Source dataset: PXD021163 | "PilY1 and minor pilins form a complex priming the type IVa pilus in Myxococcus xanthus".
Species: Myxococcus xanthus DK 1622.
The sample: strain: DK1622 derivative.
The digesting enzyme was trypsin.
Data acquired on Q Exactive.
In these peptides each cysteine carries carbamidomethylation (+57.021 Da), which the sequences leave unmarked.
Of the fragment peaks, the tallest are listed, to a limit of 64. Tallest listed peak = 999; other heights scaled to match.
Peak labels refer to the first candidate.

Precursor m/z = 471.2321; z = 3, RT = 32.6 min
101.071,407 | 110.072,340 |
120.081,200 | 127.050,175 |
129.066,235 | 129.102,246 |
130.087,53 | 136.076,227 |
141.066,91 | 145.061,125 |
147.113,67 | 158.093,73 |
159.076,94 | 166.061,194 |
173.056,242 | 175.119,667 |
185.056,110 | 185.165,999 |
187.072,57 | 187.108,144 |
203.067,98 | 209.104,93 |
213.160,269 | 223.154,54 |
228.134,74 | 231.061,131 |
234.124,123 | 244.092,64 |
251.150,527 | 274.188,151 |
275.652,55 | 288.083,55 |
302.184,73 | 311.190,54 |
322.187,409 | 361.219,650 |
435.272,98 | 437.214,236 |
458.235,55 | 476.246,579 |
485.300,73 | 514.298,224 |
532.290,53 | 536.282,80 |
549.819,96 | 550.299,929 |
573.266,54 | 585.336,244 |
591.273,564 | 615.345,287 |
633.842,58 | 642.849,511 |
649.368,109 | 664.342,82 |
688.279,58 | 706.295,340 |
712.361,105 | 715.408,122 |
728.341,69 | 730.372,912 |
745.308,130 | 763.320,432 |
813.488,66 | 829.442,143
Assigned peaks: 175.12 y1 +R | 274.19 y2 +V | 361.22 y3 +S | 476.25 y4 +D | 591.27 y5 +D | 706.30 y6 +D | 763.32 y7 +G | 251.15 b2 +IH | 322.19 b3 +A | 435.27 b4 +L | 550.30 b5 +D | 275.65 b5^2 | 649.37 b6 +V | 158.09 y1-NH3 | 458.24 y4-H2O | 573.27 y5-H2O | 745.31 y7-H2O | 532.29 b5-H2O | 223.15 a2 | 145.06 int(GD-CO) | 173.06 int(GD) | 185.06 int(DS-H2O) | 187.11 int(SV) | 203.07 int(DS) | 209.10 int(HA) | 231.06 int(DD) | 288.08 int(GDD) | 437.21 int(HALD) | 110.07 immonium H
Peptide call: IHALDVGDDDSVR
ID confidence: almost certain
Other contenders: none
Modified residues: none
Molecular formula: C58H94N18O23
Precursor error: +0.4 ppm
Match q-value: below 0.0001
From protein: CsgA protein (csgA, Q1DCS2)
Protein positions: 53-65
Protein's organism: Myxococcus xanthus